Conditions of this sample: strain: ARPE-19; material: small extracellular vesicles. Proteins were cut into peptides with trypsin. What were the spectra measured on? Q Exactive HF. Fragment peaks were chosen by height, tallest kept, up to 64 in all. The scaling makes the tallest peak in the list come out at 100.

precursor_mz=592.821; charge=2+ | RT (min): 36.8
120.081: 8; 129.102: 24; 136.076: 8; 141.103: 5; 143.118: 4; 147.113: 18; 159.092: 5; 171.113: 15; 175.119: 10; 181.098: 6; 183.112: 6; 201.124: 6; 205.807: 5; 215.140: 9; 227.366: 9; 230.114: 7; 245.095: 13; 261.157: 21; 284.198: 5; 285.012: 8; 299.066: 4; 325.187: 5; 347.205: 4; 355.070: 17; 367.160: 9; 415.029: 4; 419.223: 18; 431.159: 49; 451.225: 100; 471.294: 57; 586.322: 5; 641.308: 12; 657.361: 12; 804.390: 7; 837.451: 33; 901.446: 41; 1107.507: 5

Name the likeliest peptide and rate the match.
  IGIPM(+15.99)ADPINK (high)

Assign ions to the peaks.
y1-H2O	129.102
a2	143.118
y1	147.113
b2	171.113
internal-PM(+15.99)	245.095
y2	261.157
b3	284.198
internal-PIN	325.187
internal-PM(+15.99)AD	431.159
y8^2+	451.225
y4	471.294
y5	586.322
y6	657.361
y7	804.390
y8-CH4SO	837.451
y8	901.446

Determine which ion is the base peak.
Peak at m/z 451.225, assigned y8^2+: the last 8 residues (PMADPINK), charge 2+.